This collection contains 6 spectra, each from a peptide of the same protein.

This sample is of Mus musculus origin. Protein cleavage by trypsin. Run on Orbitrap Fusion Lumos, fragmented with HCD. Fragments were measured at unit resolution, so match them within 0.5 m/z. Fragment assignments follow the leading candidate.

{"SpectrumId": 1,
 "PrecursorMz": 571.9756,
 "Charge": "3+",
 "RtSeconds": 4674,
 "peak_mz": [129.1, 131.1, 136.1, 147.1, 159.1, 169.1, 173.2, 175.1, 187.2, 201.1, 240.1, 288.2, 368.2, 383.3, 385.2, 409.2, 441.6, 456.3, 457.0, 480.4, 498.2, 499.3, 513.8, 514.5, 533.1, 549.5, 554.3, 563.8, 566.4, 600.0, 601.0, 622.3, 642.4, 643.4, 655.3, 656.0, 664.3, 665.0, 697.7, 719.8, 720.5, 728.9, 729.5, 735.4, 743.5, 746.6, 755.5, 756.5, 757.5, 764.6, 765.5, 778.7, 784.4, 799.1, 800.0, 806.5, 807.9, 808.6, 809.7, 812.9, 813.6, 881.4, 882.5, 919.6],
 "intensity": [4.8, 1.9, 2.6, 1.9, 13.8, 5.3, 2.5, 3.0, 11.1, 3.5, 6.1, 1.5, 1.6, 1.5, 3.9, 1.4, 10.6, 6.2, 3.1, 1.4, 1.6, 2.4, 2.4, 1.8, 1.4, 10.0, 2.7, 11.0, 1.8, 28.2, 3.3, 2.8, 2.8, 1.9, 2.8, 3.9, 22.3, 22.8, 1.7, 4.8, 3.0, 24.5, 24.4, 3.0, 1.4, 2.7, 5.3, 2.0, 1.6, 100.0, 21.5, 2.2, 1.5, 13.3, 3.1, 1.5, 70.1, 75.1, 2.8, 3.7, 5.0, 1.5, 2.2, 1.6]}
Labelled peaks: 764.6: y14 2+ | 807.9: y15 2+ | 600.0: y11 2+ or b12-H2O 2+ | 728.9: y13 2+ | 664.3: y12 2+ | 159.1: a2 | 799.1: y15-H2O 2+ | 187.2: b2 | 549.5: y10 2+ | 456.3: y8 2+ | 240.1: b3-H2O | 169.1: b2-H2O | 755.5: y7 | 385.2: y3 | 175.1: y1 | 642.4: y6 | 513.8: y9 2+ | 756.5: y7 13C
Candidate: VSAEETADRLGSIPLR, very strong

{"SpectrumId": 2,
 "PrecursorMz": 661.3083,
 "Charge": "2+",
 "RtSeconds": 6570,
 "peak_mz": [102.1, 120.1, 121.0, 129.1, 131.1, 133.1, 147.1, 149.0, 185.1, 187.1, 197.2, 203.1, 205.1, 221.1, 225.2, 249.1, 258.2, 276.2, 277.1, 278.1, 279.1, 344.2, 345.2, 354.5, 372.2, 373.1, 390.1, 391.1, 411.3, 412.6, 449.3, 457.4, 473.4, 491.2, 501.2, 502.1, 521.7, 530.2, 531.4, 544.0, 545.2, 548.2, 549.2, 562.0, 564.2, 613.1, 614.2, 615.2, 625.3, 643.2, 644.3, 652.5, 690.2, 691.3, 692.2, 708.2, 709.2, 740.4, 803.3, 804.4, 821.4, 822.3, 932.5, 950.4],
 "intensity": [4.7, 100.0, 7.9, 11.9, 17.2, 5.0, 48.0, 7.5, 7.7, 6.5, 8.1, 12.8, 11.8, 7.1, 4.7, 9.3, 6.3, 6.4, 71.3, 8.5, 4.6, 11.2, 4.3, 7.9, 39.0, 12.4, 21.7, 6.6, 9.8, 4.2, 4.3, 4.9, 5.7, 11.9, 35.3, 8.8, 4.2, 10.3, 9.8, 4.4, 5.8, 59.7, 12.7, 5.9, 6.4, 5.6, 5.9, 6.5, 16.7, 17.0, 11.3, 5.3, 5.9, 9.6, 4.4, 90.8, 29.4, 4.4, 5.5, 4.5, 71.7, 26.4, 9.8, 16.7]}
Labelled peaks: 120.1: imm F | 708.2: y6 | 821.4: y7 | 548.2: y5 | 147.1: y1 | 372.2: b3 | 501.2: b4 | 709.2: y6 13C | 822.3: y7 13C | 390.1: y3 | 950.4: y8 | 129.1: y1-H2O | 491.2: y4 | 344.2: a3 | 530.2: y5-H2O | 932.5: b8 | 411.3: y7 2+ | 691.3: y6-NH3 | 502.1: b4 13C | 197.2: a2 | 391.1: y3 13C | 276.2: y2 | 258.2: y2-H2O | 614.2: b5 | 690.2: y6-H2O | 225.2: b2 | 692.2: y6-NH3 13C
Candidate: (pyro)-QLFELC(cam)GTNEK, very strong

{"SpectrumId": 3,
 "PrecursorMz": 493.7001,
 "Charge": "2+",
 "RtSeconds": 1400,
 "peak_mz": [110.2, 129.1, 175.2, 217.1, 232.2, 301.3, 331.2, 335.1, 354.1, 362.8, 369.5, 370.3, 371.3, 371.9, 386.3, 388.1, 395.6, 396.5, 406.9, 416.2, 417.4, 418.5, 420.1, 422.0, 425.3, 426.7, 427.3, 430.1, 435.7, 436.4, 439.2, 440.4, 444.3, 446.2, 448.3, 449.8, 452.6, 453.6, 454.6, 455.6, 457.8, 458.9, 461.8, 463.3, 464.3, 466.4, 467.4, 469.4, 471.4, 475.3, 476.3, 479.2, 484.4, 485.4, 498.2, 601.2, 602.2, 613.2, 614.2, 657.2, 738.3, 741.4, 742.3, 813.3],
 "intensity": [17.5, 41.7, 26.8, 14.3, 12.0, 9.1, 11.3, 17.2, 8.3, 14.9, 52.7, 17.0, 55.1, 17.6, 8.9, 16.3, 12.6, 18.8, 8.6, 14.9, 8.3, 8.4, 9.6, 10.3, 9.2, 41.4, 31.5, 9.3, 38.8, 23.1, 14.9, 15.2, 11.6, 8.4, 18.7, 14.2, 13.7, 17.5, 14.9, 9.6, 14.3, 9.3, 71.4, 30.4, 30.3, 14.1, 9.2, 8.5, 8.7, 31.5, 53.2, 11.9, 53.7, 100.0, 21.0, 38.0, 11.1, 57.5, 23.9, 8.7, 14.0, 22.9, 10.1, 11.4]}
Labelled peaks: 484.4: prec-H2O 2+ | 601.2: y4 | 175.2: y1 | 110.2: imm H | 335.1: y2 | 738.3: y5 | 602.2: y4 13C | 301.3: y4 2+ | 386.3: b3 | 446.2: y3-H2O
Candidate: M(ox)THHEC(cam)R, very strong

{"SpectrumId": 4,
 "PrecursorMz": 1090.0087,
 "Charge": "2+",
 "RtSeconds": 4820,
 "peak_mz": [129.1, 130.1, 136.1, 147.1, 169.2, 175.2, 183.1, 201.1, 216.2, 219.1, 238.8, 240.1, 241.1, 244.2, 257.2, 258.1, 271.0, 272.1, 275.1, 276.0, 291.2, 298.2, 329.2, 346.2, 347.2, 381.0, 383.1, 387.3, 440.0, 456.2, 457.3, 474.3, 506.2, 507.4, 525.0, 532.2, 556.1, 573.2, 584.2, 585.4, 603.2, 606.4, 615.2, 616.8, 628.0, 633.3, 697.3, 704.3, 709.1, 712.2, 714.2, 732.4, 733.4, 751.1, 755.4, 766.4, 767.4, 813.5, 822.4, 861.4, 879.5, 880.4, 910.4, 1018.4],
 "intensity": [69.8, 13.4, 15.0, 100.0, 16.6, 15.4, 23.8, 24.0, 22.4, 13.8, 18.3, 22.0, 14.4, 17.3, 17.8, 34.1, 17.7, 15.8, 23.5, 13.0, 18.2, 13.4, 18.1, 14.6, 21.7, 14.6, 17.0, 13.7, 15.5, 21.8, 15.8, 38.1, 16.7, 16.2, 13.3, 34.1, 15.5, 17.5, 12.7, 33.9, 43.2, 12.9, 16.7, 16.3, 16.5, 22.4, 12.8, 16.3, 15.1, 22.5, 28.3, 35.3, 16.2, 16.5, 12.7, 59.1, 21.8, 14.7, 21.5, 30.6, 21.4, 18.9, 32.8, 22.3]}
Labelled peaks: 147.1: y1 | 129.1: y1-H2O | 766.4: y6 | 603.2: y5 | 474.3: y4 | 732.4: b8 | 532.2: b6 | 258.1: y2-NH3 | 861.4: b9 | 275.1: y2 | 633.3: b7 | 767.4: y6 13C | 879.5: y7 | 329.2: y3-NH3 | 257.2: y2-H2O | 271.0: b4-H2O | 615.2: b7-H2O | 704.3: a8 | 733.4: b8 13C | 136.1: imm Y | 346.2: y3
Candidate: GGSSKDTVEYEFIYEQAQK, very strong

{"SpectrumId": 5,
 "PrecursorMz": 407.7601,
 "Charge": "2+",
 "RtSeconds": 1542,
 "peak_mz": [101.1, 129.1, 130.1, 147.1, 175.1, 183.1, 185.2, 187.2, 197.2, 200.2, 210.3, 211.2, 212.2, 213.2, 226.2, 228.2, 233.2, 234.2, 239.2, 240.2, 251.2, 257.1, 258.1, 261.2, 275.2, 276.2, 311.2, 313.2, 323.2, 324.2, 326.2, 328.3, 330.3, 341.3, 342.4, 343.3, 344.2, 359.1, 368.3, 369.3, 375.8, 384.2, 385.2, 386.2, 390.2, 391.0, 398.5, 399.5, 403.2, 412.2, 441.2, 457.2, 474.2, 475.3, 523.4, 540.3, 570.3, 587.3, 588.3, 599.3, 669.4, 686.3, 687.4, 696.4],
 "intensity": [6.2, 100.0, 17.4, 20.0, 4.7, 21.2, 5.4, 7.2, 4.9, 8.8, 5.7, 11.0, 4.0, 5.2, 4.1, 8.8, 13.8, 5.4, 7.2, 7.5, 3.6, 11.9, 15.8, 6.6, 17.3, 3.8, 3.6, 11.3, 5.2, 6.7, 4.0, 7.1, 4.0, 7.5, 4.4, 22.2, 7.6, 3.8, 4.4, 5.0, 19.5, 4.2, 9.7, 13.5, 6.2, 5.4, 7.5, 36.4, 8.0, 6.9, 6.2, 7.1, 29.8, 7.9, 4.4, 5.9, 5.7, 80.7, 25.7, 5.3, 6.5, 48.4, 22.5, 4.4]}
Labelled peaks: 129.1: y1-H2O | 587.3: y5 | 686.3: y6 | 474.2: y4 | 588.3: y5 13C | 687.4: y6 13C | 147.1: y1 | 275.2: y2 | 258.1: y2-NH3 | 386.2: y3-NH3 | 257.1: y2-H2O | 313.2: a3 | 211.2: b2-NH3 | 385.2: y3-H2O | 200.2: a2 | 228.2: b2 | 403.2: y3 | 475.3: y4 13C | 341.3: b3 | 412.2: b4 | 324.2: b3-NH3 | 669.4: y6-NH3 | 101.1: a1 | 540.3: b5 | 210.3: b2-H2O | 570.3: y5-NH3 | 323.2: b3-H2O | 523.4: b5-NH3 | 384.2: a4
Candidate: KVIAQQK, very strong

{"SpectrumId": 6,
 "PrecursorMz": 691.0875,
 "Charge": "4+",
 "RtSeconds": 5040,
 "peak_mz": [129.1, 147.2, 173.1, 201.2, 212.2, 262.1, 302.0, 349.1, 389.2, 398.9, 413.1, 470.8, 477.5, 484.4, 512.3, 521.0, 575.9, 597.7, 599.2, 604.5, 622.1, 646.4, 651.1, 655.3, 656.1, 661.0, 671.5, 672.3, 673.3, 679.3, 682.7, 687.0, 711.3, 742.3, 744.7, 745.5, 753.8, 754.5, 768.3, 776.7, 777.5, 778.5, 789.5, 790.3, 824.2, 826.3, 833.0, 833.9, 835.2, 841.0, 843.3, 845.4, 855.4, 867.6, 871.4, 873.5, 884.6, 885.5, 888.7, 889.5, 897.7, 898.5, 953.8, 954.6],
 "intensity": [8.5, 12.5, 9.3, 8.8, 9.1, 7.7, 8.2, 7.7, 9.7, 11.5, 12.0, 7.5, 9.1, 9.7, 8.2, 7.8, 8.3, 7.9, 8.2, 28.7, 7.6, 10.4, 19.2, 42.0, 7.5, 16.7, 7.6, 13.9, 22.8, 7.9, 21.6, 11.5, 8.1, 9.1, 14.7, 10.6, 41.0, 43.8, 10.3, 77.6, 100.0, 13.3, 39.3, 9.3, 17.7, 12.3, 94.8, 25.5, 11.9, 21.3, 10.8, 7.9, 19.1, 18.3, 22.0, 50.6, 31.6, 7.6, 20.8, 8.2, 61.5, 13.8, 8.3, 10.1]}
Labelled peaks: 833.0: y15 2+ | 897.7: y16 2+ | 873.5: y7 | 753.8: y13 2+ | 789.5: y14 2+ | 604.5: y10 2+ | 841.0: y22 3+ | 855.4: b8 | 661.0: y11 2+ | 147.2: y1 | 742.3: b7 | 129.1: y1-H2O | 262.1: y2
Candidate: GSPNEKELIESAEGIC(cam)SSDRLVQDK, very strong

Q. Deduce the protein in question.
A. E3 ubiquitin-protein ligase RNF213 (Rnf213, E9Q555).